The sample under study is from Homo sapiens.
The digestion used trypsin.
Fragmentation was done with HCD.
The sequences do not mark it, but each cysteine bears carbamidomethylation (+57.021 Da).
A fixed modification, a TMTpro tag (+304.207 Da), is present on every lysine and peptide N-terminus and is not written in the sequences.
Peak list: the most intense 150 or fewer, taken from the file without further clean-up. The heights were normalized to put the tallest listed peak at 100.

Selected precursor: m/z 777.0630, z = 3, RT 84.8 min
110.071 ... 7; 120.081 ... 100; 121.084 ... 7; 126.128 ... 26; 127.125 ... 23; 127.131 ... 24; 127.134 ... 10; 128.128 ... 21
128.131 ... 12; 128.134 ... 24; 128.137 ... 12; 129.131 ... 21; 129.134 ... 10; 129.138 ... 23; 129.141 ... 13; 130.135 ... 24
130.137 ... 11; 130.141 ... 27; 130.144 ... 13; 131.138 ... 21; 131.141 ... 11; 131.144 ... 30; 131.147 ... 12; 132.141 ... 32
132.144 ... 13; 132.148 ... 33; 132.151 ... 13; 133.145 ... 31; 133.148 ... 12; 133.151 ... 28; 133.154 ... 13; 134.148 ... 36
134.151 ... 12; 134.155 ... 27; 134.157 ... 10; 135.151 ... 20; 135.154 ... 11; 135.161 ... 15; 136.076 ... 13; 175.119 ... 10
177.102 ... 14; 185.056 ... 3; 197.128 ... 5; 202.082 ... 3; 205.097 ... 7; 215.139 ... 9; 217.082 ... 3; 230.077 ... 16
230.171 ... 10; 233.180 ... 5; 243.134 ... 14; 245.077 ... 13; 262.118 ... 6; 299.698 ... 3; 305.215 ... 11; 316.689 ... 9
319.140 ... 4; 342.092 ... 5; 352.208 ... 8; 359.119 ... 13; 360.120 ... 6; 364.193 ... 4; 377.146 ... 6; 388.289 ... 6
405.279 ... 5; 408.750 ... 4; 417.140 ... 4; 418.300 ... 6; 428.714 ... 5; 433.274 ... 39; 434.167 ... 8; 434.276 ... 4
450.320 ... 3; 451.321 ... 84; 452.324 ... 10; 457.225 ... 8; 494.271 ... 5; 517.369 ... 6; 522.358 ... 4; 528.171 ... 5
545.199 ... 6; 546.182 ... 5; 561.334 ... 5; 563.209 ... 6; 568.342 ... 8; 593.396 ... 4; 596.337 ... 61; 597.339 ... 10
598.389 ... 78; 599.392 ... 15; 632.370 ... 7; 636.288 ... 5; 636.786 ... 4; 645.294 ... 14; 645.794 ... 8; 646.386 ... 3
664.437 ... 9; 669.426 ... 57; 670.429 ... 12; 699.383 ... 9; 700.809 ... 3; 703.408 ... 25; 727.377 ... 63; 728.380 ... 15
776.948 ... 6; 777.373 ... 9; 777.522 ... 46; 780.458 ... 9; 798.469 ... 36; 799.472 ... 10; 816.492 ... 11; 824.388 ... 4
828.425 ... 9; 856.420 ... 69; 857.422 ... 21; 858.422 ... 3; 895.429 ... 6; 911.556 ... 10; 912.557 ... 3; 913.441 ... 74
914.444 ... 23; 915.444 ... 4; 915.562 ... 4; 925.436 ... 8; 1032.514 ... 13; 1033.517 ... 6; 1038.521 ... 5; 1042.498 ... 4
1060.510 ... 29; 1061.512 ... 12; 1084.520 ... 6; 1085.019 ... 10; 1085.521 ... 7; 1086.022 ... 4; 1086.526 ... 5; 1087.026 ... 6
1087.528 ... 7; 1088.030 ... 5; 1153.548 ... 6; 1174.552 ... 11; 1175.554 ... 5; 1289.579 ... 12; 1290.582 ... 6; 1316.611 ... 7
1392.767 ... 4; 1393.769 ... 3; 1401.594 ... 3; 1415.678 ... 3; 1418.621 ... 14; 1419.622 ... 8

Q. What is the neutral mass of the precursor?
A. A neutral mass of 2328.167 Da follows from (m/z − 1.00728) × 3.

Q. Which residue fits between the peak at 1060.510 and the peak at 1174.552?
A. The separation is 114.042, consistent with asparagine (N) at residue mass 114.043.

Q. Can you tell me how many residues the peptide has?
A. 14 amino acid residues.

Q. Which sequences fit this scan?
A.
* QYMEGFNDELEAFK [0.99]

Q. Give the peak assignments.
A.
  120.08 immonium F
  121.08 immonium F M+1
  126.13 tag reporter
  127.13 tag reporter
  127.13 tag reporter
  127.13 tag reporter
  128.13 tag reporter
  128.13 tag reporter
  128.13 tag reporter
  128.14 tag reporter
  129.13 tag reporter
  129.13 tag reporter
  129.14 tag reporter
  129.14 tag reporter
  130.14 tag reporter
  130.14 tag reporter
  130.14 tag reporter
  130.14 tag reporter
  131.14 tag reporter
  131.14 tag reporter
  131.14 tag reporter
  131.15 tag reporter
  132.14 tag reporter
  132.14 tag reporter
  132.15 tag reporter
  132.15 tag reporter
  133.15 tag reporter
  133.15 tag reporter
  133.15 tag reporter
  133.15 tag reporter
  134.15 tag reporter
  134.15 tag reporter
  134.16 tag reporter
  134.16 tag reporter
  135.15 tag reporter
  135.15 tag reporter
  135.16 tag reporter
  136.08 immonium Y
  177.10 internal GF-CO
  202.08 internal ND-CO
  205.10 internal GF
  215.14 internal EL-CO
  217.08 internal DE-CO
  230.08 internal ND
  243.13 internal EL
  245.08 internal DE
  262.12 internal FN
  299.70 y(2)^2
  305.22 whole tag
  319.14 internal GFN
  359.12 internal NDE
  360.12 internal NDE M+1
  377.15 internal FND
  405.28 a(1)
  433.27 b(1)
  434.17 internal GFND
  434.28 b(1) M+1
  451.32 y(1)
  452.32 y(1) M+1
  568.34 a(2)
  596.34 b(2)
  597.34 b(2) M+1
  598.39 y(2)
  599.39 y(2) M+1
  669.43 y(3)
  670.43 y(3) M+1
  699.38 a(3)
  727.38 b(3)
  728.38 b(3) M+1
  780.46 y(4)-H2O
  798.47 y(4)
  799.47 y(4) M+1
  828.43 a(4)
  856.42 b(4)
  857.42 b(4) M+1
  858.42 b(4) M+2
  895.43 b(5)-H2O
  911.56 y(5)
  912.56 y(5) M+1
  913.44 b(5)
  914.44 b(5) M+1
  915.44 b(5) M+2
  1032.51 a(6)
  1033.52 a(6) M+1
  1042.50 b(6)-H2O
  1060.51 b(6)
  1061.51 b(6) M+1
  1174.55 b(7)
  1175.55 b(7) M+1
  1289.58 b(8)
  1290.58 b(8) M+1
  1401.59 b(9)-NH3
  1418.62 b(9)
  1419.62 b(9) M+1